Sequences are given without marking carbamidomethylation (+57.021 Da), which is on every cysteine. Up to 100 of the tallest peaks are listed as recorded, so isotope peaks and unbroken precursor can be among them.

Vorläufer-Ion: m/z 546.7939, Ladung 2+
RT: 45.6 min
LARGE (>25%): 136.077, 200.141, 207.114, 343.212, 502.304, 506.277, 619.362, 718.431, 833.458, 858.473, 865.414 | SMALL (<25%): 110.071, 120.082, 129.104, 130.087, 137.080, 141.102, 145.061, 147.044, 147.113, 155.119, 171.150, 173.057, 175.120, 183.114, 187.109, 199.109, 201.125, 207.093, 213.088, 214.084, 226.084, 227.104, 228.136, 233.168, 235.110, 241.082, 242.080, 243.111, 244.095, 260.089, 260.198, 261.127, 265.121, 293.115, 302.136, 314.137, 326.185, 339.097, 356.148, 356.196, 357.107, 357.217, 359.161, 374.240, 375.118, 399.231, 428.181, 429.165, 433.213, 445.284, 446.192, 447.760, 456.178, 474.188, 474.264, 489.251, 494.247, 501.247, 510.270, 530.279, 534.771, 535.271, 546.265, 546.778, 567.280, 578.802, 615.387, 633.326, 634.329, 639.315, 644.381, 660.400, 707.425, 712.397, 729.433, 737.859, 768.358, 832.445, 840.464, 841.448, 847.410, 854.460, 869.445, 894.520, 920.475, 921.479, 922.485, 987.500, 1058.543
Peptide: AYENLGANLK
Match probability: 99%
Other contenders: none
Elemental formula: C48H77N13O16
Precursor mass error: +11.1 ppm
Bond coverage: 8 of 9
Neutral mass: 1091.573 Da
Order taken from the database: A1-Y2
Fragment assignments: 136.077 (immonium Y); 207.114 (a2); 858.473 (y8); 502.304 (y5); 729.433 (y7); 235.110 (b2); 615.387 (y6); 129.104 (y1-18); 374.240 (y3); 147.113 (y1); 243.111 (internal GAN); 840.464 (y8-18); 712.397 (y7-17); 841.448 (y8-17); 260.198 (y2); 356.196 (internal NLGA); 130.087 (y1-17); 445.284 (y4); 357.217 (y3-17); 137.080 (immonium Y 13C)
Likely also present: DGSDVIYPAR/2 at m/z 546.77, with 173.057 (b2); 175.120 (y1); 260.089 (b3); 343.212 (y3); 375.118 (b4); 474.188 (b5); 506.277 (y4); 619.362 (y5); 718.431 (y6); 833.458 (y7)

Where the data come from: The proteins underwent trypsin digestion. Which instrument and fragmentation? Orbitrap Fusion Lumos and HCD.